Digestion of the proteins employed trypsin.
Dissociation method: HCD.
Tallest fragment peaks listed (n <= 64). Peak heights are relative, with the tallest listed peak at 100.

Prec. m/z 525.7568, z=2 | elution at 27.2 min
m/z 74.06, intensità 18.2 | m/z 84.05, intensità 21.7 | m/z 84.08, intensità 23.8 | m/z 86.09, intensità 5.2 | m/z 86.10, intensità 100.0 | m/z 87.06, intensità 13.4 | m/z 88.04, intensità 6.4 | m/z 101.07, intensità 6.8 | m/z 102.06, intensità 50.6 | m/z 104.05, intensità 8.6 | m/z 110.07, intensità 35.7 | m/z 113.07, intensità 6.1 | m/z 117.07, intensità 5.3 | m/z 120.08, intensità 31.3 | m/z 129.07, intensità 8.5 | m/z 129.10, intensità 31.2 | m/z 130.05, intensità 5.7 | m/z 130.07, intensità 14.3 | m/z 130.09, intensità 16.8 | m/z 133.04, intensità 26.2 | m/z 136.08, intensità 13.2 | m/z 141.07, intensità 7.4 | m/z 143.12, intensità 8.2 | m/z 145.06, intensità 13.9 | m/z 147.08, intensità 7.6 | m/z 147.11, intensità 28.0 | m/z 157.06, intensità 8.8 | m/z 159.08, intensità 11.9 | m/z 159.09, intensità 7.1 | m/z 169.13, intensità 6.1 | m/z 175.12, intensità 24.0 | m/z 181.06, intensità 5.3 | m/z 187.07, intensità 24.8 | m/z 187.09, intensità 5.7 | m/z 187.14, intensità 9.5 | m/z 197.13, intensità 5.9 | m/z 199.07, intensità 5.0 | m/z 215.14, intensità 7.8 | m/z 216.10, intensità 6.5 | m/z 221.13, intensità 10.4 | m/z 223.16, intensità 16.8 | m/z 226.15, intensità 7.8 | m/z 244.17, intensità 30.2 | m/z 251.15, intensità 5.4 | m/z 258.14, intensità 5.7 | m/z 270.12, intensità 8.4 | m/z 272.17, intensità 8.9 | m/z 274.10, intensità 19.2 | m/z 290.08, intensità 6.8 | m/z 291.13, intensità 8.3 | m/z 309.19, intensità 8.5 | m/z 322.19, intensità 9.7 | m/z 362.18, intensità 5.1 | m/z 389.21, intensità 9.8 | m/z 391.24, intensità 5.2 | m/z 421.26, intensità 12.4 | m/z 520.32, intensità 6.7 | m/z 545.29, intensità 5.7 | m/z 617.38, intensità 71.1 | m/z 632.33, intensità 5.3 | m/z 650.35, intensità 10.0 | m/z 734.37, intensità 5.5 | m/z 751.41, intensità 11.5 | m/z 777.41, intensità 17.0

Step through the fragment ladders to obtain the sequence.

The precursor at m/z 525.7568 with charge 2+ has a neutral mass of 1049.499 Da.

y ions, from the C-terminus, starting at water plus a proton (19.018):
y1 175.12: +156.10 = R
y2 322.19: +147.07 = F
y3 421.26: +99.07 = V
y4 520.32: +99.06 = V
y5 617.38: +97.06 = P
y6 777.41: +160.03 = C(+57.02)
From: last y ion; to: whole peptide (MH+); difference: 273.10 = a gap, perhaps C(+57.02) + L/I, or S + W

Start at 1.007 (a proton) and follow the b series from the N-terminus:
b2 145.06: +144.05 = a gap, perhaps G + S
b3 274.10: +129.04 = E

Putting the steps together: <144.05>EC(cam)PVVFR. This is not a full sequence.

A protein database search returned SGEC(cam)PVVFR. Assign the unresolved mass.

144.05 Da is SG, whose residues add up to 144.053.
Whole peptide: calculated 1049.496 Da, measured 1049.499.

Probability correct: 99%
Marked peaks:
617.38 y5
102.06 imm(E)
120.08 imm(F)
133.04 imm(C(cam))
175.12 y1
84.05 imm(E-H2O)
274.10 b3
777.41 y6
145.06 b2
421.26 y3
389.21 y6^2
322.19 y2
309.19 y5^2
520.32 y4
117.07 a2